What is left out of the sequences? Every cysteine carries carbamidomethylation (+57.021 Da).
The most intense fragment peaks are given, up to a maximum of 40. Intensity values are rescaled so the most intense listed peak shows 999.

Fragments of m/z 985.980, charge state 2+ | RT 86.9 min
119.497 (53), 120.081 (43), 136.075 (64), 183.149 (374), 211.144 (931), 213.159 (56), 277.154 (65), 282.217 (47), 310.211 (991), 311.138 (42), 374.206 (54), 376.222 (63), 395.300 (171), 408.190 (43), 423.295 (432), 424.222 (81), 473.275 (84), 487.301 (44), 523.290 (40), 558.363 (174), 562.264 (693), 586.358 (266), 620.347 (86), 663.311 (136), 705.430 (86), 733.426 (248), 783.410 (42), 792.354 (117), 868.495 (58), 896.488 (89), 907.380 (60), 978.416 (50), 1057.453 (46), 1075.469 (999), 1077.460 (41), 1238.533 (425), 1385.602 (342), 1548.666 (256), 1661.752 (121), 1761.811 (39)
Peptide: PLVLYFYPADETPGCTK 99%
Formula: C92H135N19O27S; Theoretical neutral mass: 1969.9496 Da; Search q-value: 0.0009; Protein match: thioredoxin-dependent peroxiredoxin (AXG93_4368s2330, A0A176VZF9); Species: Marchantia polymorpha; Precursor neutral mass: 1969.945 Da; Order taken from the database: P1-L2, P13-G14, C15-K17
Assigned peaks: [(1075.469, "y10"), (310.211, "b3"), (211.144, "b2"), (562.264, "y5"), (423.295, "b4"), (1238.533, "y11"), (183.149, "a2"), (1385.602, "y12"), (586.358, "b5"), (1548.666, "y13"), (733.426, "b6"), (558.363, "a5"), (395.300, "a4"), (663.311, "y6"), (1661.752, "y14"), (792.354, "y7"), (896.488, "b7"), (705.430, "a6"), (424.222, "internal LYF"), (277.154, "internal LY"), (136.075, "Imm-Y"), (376.222, "internal VLY"), (907.380, "y8"), (868.495, "a7"), (213.159, "internal LV"), (978.416, "y9"), (282.217, "a3"), (1057.453, "y10-18"), (408.190, "y3"), (120.081, "Imm-F"), (311.138, "internal YF"), (523.290, "internal VLYF")]

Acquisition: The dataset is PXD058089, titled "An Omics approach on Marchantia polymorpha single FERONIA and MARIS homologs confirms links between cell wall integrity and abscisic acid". Organism of origin: Marchantia polymorpha. Recorded for this sample: run type: fraction series; material: thallus with rhizoids; pooled conditions: Tak-1, Tak-2, Mpfer-1, Mpmri-1; extract: strong cation exchange fractionation; fraction: SCX fraction 7. The protease here was trypsin. Mass spectrometer: Q Exactive Plus. Fragmentation method: HCD.